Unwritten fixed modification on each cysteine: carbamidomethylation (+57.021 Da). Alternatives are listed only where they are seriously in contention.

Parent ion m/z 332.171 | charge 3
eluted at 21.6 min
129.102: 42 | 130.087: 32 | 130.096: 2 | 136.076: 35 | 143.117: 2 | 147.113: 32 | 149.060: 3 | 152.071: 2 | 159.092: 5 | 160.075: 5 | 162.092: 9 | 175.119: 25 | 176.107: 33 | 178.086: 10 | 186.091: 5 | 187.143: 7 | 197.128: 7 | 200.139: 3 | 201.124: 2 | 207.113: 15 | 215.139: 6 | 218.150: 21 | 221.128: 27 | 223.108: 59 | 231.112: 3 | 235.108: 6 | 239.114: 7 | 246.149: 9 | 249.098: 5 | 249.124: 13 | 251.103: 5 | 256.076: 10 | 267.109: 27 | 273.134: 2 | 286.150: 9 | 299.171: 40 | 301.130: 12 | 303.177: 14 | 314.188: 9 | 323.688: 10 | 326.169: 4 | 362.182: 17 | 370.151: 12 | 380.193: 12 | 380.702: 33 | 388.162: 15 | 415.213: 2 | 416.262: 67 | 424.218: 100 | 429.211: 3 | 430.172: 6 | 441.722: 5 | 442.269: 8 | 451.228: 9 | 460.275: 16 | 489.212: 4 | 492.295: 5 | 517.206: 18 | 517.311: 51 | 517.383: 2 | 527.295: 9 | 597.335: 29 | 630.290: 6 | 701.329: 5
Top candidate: FSYHEIAK, probability 99%
Modifications: none
Cleavages seen: 6 of 7
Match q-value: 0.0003
Source protein: Calcium-binding protein C (cbpC, Q54QT7)
Protein positions: 65-72
Organism: Dictyostelium discoideum
Peak identities: 147.113 = y1 +K | 218.150 = y2 +A | 460.275 = y4 +EI | 597.335 = y5 +H | 299.171 = y5²⁺ | 380.702 = y6²⁺ +Y | 424.218 = y7²⁺ +S | 235.108 = b2 +FS | 129.102 = y1-H2O | 130.087 = y1-NH3 | 200.139 = y2-H2O | 201.124 = y2-NH3 | 442.269 = y4-H2O | 415.213 = y7-H2O²⁺ | 207.113 = a2 | 326.169 = prec-H2O³⁺ | 362.182 = int. HEI-H2O | 370.151 = int. SYH-H2O | 380.193 = int. HEI | 388.162 = int. SYH | 430.172 = int. YHE | 451.228 = int. HEIA | 517.206 = int. SYHE | 136.076 = immonium Y

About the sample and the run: The material is from Dictyostelium discoideum. Recorded for this sample: strain: AX3; genotype: wild type; treatment: immunoprecipitation with anti-O-Ser-fucose antibody; extract: anti-FOS immunoprecipitate. The digestion used trypsin. Instrument used: Q Exactive Plus. Fragmentation used: HCD.